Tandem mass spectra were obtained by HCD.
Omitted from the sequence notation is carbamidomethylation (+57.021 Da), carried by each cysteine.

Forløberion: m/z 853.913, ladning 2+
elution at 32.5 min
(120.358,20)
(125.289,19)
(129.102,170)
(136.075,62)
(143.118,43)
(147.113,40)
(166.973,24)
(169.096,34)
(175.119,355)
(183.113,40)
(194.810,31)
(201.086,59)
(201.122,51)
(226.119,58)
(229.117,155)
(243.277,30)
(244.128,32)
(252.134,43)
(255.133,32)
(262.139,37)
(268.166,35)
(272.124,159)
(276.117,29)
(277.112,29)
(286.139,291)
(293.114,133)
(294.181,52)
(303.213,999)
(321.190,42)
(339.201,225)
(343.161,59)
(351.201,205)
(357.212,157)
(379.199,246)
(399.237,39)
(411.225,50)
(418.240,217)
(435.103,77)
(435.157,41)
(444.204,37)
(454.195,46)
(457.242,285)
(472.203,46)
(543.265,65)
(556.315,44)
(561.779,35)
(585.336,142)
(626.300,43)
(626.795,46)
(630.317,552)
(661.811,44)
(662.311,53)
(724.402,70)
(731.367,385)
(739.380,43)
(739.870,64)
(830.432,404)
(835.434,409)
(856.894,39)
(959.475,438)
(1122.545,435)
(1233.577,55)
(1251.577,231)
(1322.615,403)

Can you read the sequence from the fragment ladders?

With m/z 853.913 and charge 2+, the precursor has a neutral mass of 1705.811 Da.

The y ladder begins at 19.018 (water plus a proton) and is read from the C-terminus:
y1 175.119: +156.101 = R
y2 303.213: +128.094 = K
y3 418.240: +115.027 = D
y5 630.317: +212.077 = possibly D + P (order not shown)
y6 731.367: +101.050 = T
y7 830.432: +99.065 = V
y8 959.475: +129.043 = E
y9 1122.545: +163.070 = Y
y10 1251.577: +129.032 = E
y11 1322.615: +71.038 = A
Last y -> MH+ (whole peptide): 384.20 = an unassigned stretch

b series, N-terminal residue first, counted from a proton (1.007):
b2 229.117: +228.110 = possibly D + L/I, or E + V, or M + P (order not shown)
b3 286.139: +57.022 = G

Between the cleavages of b 286.139 and y 1322.615, by the precursor mass: 99.07 = V

Together the steps give [228.110 Da]GVAEYEVT[212.077 Da]DKR, with each open stretch written as its mass.

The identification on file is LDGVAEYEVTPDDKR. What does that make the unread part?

LD accounts for the 228.110 gap (calc. 228.111).
PD accounts for the 212.077 gap (calc. 212.080).
The whole peptide comes to 1705.816 Da, against 1705.811 measured.

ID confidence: very strong, 99%
Fragment annotation: 175.119 -> y1 | 303.213 -> y2 | 418.240 -> y3 | 630.317 -> y5 | 731.367 -> y6 | 830.432 -> y7 | 959.475 -> y8 | 1122.545 -> y9 | 561.779 -> y9²⁺ | 1251.577 -> y10 | 626.300 -> y10²⁺ | 1322.615 -> y11 | 661.811 -> y11²⁺ | 739.870 -> y13²⁺ | 229.117 -> b2 | 286.139 -> b3 | 1233.577 -> y10-H2O | 201.122 -> a2 | 201.086 -> internal-AE | 244.128 -> internal-DK | 272.124 -> internal-DGV | 293.114 -> internal-EY | 343.161 -> internal-DGVA | 136.075 -> immonium Y | 662.311 -> y11²⁺ isotope